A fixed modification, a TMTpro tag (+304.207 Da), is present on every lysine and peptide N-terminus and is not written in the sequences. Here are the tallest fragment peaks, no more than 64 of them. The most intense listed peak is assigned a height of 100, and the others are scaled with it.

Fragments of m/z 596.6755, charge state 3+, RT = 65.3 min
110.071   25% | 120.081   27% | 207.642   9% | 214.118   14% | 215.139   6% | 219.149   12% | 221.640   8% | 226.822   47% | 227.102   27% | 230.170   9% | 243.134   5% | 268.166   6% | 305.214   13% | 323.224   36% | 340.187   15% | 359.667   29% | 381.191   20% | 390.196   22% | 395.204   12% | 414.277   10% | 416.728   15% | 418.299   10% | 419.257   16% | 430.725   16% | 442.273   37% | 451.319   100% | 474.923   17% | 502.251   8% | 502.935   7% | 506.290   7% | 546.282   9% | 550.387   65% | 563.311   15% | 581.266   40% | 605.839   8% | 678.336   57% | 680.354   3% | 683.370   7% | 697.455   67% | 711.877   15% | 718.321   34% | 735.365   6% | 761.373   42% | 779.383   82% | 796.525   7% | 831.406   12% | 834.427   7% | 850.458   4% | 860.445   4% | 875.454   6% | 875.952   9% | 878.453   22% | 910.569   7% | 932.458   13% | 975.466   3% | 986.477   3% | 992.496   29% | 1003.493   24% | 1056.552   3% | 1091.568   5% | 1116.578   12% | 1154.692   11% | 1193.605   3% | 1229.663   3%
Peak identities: 451.32: y(1) +K, 550.39: y(2) +V, 697.46: y(3) +F, 796.53: y(4) +V, 910.57: y(5) +N, 419.26: b(1) +N, 506.29: b(2) +S, 563.31: b(3) +G, 678.34: b(4) +D, 779.38: b(5) +T, 878.45: b(6) +V, 992.50: b(7) +N, 1091.57: b(8) +V, 546.28: b(3)-NH3, 761.37: b(5)-H2O, 860.45: b(6)-H2O, 975.47: b(7)-NH3, 850.46: a(6), 214.12: internal-VN, 120.08: imm F, 305.21: cleaved tag
Plausible peptides:
1. NSGDTVNVFVK, 0.99
Monoisotopic mass: 1787.0074 Da
Precursor mass error: -1.5 ppm
Intensity explained: 49%
Cleavages seen: 10 of 10
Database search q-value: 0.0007
Observed mass: 1787.005 Da
Cleavage: one end was not made by the enzyme
Order not shown by the fragments: none

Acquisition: Protease for the digest: trypsin. Instrument = Orbitrap Fusion Lumos.